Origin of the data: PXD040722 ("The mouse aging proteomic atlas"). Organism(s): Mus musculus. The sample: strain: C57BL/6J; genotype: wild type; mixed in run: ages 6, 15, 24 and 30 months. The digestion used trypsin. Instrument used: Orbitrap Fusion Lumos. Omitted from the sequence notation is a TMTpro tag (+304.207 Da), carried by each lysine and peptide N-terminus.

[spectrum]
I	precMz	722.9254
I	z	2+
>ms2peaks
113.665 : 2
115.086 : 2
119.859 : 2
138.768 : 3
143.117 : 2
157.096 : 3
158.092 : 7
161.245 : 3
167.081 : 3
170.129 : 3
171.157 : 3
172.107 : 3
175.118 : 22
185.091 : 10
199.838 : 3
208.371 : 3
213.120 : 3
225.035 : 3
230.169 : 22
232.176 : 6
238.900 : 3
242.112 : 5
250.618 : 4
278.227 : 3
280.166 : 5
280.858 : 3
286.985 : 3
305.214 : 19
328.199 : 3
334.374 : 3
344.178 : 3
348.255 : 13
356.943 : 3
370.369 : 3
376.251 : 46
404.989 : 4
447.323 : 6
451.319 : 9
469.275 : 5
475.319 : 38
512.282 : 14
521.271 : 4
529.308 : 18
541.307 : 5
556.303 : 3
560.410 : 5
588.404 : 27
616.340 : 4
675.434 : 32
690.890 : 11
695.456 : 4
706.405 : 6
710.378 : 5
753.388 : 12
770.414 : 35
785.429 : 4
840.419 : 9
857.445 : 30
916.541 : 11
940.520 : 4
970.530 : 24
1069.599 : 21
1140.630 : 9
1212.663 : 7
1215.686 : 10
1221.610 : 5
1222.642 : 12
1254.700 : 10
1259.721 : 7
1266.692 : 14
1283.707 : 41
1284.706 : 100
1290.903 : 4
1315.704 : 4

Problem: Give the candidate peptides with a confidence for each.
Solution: AVISPGSPSLGR
Conf.: very strong

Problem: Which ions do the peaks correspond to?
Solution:
y1+: 175.118
y5+: 529.308
y6+: 616.340
y8+: 770.414
y9+: 857.445
y10+: 970.530
y11+: 1069.599
b1+: 376.251
b2+: 475.319
b3+: 588.404
b4+: 675.434
b7+: 916.541
y1-NH3+: 158.092
y3-NH3+: 328.199
y5-NH3+: 512.282
y8-NH3+: 753.388
y9-NH3+: 840.419
a1+: 348.255
a2+: 447.323
a3+: 560.410
int(SP-CO): 157.096
int(SP-H2O): 167.081
int(SP): 185.091
int(SPG): 242.112
cleaved tag: 305.214

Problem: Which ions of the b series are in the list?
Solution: b1, b2, b3, b4 and b7.

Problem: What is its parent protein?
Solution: Tensin-1 (Tns1, E9Q0S6), residues 1445 to 1456.

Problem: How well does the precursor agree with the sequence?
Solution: Using the theoretical m/z of 722.9258, one obtains an error of -0.5 ppm.